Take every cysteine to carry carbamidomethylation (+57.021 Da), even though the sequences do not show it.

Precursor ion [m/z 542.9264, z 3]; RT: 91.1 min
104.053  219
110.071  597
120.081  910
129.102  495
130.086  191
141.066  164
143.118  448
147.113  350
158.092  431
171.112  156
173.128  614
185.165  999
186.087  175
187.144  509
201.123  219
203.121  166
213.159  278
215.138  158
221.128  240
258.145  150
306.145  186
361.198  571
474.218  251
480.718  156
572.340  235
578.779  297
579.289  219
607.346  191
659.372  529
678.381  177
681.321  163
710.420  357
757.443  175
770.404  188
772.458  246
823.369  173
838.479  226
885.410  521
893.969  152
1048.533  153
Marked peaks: 361.198 y2+ +WR; 823.369 y6+; 480.718 y7++ +H; 578.779 y9++ +PV; 186.087 b2+ +NA; 158.092 a2+; 110.071 Imm-H; 120.081 Imm-F
Candidates: {"NADGLPVHAEFDWR": "very likely"}
Elemental formula: C73H103N21O22; Precursor mass error: -0.8 ppm; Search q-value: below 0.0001; Neutral mass: 1625.757 Da; Order not shown by the fragments: N1-A2, D3-L5, P6-V7, A9-D12, W13-R14

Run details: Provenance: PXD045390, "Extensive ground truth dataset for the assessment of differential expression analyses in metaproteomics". Digestion was done with trypsin. Run on Orbitrap Exploris 480, fragmented with HCD.